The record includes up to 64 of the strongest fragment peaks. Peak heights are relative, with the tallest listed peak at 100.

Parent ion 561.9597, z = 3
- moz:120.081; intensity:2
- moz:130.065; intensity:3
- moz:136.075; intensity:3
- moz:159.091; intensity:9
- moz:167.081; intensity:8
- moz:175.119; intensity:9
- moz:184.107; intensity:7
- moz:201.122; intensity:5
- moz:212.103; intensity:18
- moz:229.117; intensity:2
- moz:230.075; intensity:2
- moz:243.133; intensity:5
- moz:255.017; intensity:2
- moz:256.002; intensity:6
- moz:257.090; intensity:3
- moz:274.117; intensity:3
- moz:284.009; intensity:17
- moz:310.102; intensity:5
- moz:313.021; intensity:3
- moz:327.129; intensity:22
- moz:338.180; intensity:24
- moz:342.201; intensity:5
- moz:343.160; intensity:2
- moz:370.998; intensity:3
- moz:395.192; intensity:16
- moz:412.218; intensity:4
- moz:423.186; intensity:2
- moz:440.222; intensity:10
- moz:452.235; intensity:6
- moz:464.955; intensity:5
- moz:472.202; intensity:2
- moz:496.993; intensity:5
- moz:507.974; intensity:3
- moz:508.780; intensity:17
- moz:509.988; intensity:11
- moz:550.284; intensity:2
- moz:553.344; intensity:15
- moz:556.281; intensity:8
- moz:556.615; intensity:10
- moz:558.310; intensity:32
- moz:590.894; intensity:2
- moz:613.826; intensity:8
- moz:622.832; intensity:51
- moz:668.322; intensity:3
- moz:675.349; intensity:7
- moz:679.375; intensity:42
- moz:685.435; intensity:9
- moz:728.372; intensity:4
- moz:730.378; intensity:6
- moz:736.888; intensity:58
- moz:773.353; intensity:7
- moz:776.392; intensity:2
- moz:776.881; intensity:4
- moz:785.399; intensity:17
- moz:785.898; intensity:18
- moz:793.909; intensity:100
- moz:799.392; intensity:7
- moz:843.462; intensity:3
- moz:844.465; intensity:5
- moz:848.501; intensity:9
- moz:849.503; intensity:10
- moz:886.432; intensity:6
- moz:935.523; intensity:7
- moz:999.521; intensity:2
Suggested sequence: PNDLEVLIDEQSRR
Confidence: 0.99
Next best: none in contention
Modified residues: none | Calculated mass: 1682.8588 Da | Precursor error: -0.9 ppm | Share of listed intensity explained: 72% | Bonds covered: 9 of 13 | Source protein: Melanoma-associated antigen E2 (MAGEE2, Q8TD90) | Location: 65-78 | Precursor neutral mass: 1682.857 Da | Order not fixed by the main ion series: I8-D9, E10-R13
Ion assignments: 175.12 = y1; 675.35 = y5; 338.18 = y5^2; 452.24 = y7^2; 508.78 = y8^2; 558.31 = y9^2; 622.83 = y10^2; 679.38 = y11^2; 736.89 = y12^2; 793.91 = y13^2; 212.10 = b2; 327.13 = b3; 668.32 = b6; 773.35 = y6-NH3; 886.43 = y7-NH3; 999.52 = y8-NH3; 613.83 = y10-H2O^2; 728.37 = y12-NH3^2; 785.40 = y13-NH3^2; 310.10 = b3-NH3; 423.19 = b4-NH3; 184.11 = a2; 556.28 = prec-NH3^3; 201.12 = internal-DL-CO; 229.12 = internal-DL; 230.08 = internal-ND; 243.13 = internal-LE; 342.20 = internal-LEV; 343.16 = internal-NDL; 472.20 = internal-NDLE; 556.62 = prec-NH3^3 isotope; 785.90 = y13-NH3^2 isotope

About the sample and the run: This sample is of Homo sapiens origin. MS/MS fragmentation: HCD.